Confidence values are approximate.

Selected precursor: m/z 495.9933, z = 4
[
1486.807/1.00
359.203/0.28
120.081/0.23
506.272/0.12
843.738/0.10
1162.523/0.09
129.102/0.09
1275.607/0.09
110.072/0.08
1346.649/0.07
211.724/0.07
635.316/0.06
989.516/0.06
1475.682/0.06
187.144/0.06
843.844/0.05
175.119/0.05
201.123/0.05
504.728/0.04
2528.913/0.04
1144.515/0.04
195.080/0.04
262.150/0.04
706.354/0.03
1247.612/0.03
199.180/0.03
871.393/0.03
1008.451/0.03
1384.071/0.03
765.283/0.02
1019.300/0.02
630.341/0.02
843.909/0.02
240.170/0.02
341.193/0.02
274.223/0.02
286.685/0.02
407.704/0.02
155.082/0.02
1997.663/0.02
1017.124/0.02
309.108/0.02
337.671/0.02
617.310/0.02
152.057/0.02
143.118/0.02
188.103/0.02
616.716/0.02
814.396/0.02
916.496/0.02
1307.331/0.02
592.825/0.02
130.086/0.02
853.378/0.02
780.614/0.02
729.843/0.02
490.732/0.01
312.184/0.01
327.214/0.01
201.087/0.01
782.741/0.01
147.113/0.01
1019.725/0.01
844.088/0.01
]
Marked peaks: immonium H = 110.072; immonium F = 120.081; int(PG) = 155.082; y1 = 175.119; a2 = 188.103; int(AE) = 201.087; y2 = 262.150; y3-H2O = 341.193; y3 = 359.203; b9++ = 504.728; y4 = 506.272; y5-H2O = 617.310; y5 = 635.316; y6 = 706.354; b8-H2O = 853.378; b8 = 871.393; b9 = 1008.451; b11-H2O = 1144.515; b11 = 1162.523; a12 = 1247.612; b12 = 1275.607; b13 = 1346.649; b14 = 1475.682
Candidate: NTKESSSHHPGIAEFPSR (99%)
Modified residues: none
Bonds covered: 9 of 17
Source protein: Fibrinogen alpha chain (FGA, P02671)
Protein positions: 556-573
Organism: Homo sapiens
Measured neutral mass: 1979.944 Da
Order not fixed by the main ion series: N1-H8, P10-G11

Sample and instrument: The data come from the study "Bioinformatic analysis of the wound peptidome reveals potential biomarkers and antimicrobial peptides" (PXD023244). Sample source (organism): Homo sapiens. Experimental condition: material: wound fluid; method: Q Exactive HF-X, label free, data-dependent acquisition. Which protease was used? None; the peptides were measured undigested.